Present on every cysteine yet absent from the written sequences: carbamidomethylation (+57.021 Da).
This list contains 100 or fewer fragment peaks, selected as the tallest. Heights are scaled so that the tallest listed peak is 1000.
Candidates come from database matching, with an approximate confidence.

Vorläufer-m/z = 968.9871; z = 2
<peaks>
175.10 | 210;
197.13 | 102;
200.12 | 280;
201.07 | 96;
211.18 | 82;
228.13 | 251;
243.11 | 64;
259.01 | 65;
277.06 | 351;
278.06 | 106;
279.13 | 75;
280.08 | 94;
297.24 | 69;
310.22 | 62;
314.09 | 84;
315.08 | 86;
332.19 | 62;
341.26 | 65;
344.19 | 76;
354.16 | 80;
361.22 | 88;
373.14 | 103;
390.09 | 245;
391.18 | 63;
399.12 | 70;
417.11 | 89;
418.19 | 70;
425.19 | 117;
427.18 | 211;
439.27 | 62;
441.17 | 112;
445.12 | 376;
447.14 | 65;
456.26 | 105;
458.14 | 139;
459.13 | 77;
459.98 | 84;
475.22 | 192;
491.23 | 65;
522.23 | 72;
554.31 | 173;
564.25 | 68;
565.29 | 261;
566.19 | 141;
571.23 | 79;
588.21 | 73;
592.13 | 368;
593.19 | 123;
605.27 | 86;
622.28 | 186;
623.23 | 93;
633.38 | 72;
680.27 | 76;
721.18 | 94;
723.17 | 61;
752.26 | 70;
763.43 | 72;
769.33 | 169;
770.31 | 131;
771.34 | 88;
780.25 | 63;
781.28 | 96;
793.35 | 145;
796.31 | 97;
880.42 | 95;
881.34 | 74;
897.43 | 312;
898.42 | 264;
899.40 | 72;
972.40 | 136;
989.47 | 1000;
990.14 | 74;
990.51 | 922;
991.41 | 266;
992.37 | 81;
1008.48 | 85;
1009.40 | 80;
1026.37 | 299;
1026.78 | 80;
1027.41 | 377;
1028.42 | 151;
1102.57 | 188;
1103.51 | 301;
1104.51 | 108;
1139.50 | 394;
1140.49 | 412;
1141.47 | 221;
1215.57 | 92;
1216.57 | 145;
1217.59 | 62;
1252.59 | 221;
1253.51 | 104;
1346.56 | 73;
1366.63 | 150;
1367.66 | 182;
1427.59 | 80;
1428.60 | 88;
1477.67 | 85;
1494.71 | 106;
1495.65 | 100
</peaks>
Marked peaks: 175.10 = y1, 361.22 = y2, 475.22 = y3, 622.28 = y4, 769.33 = y5, 897.43 = y6, 1026.37 = y7, 1139.50 = y8, 1252.59 = y9, 1366.63 = y10, 1494.71 = y11, 228.13 = b2, 315.08 = b3, 571.23 = b5, 344.19 = y2-NH3, 458.14 = y3-NH3, 605.27 = y4-NH3, 752.26 = y5-NH3, 880.42 = y6-NH3, 1008.48 = y7-H2O, 1477.67 = y11-NH3, 211.18 = b2-NH3, 297.24 = b3-H2O, 425.19 = b4-H2O, 554.31 = b5-NH3, 780.25 = b7-H2O, 781.28 = b7-NH3, 200.12 = a2, 623.23 = y4 iso1, 1253.51 = y9 iso1, 1495.65 = y11 iso1
Candidate: NLSQQNLLEQFFNWR
Confidence: 0.99
PTMs: none; Elemental formula: C88H129N25O25; Theoretical neutral mass: 1935.9591 Da; Mass error: +0.3 ppm; Explained intensity: 30%; Bond coverage: 13 of 14; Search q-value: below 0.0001; Protein's organism: Trichodesmium erythraeum; Measured neutral mass: 1935.960 Da; Order not fixed by the main ion series: N1-L2

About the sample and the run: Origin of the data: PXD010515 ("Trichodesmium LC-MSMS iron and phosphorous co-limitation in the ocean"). Material from Trichodesmium erythraeum IMS101 was analysed. Recorded for this sample: strain: IMS101. Digestion of the proteins employed trypsin. The experiment used Orbitrap Fusion as its mass spectrometer. Expect fragment mass errors of up to 0.5 m/z.